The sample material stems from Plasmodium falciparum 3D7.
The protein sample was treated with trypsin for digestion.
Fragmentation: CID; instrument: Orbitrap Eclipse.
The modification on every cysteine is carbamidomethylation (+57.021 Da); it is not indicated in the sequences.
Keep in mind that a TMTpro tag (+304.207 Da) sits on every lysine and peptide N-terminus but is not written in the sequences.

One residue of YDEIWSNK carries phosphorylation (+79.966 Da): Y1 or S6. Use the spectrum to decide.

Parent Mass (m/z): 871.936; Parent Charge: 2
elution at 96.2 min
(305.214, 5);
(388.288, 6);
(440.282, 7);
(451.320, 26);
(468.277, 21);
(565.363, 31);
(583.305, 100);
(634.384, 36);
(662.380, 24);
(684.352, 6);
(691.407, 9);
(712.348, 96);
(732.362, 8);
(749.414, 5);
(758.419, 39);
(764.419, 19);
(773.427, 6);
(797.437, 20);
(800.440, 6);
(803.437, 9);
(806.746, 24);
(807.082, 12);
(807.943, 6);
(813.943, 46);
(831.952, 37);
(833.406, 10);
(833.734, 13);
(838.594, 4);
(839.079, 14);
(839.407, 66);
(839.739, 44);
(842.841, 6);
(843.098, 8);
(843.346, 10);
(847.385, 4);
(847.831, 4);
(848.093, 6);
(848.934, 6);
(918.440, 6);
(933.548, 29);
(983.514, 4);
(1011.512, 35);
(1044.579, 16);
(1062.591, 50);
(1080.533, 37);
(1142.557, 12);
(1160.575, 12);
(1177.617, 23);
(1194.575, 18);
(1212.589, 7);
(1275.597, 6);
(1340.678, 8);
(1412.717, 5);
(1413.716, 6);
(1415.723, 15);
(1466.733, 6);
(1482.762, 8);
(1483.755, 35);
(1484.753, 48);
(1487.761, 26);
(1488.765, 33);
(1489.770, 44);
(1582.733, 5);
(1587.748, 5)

A fit to b2 at 583.305, b3 at 712.348 and b5 at 1011.512 is obtained with S6 and not with Y1. The modification is placed on S6, which gives YDEIWS(ph)NK.

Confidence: high, 99%
Fragment ions: 583.305 b2, 712.348 b3, 1062.591 y6-H3PO4, 1080.533 b6-H3PO4, 634.384 y3-H3PO4, 1011.512 b5, 565.363 y2, 933.548 y5-H3PO4, 451.320 y1, 1177.617 y7-H3PO4, 468.277 b1, 1194.575 b7-H3PO4, 1160.575 y6, 1142.557 y6-H2O, 732.362 y3, 440.282 a1, 918.440 y4, 684.352 a3, 1275.597 y7, 305.214 tag ion, 983.514 a5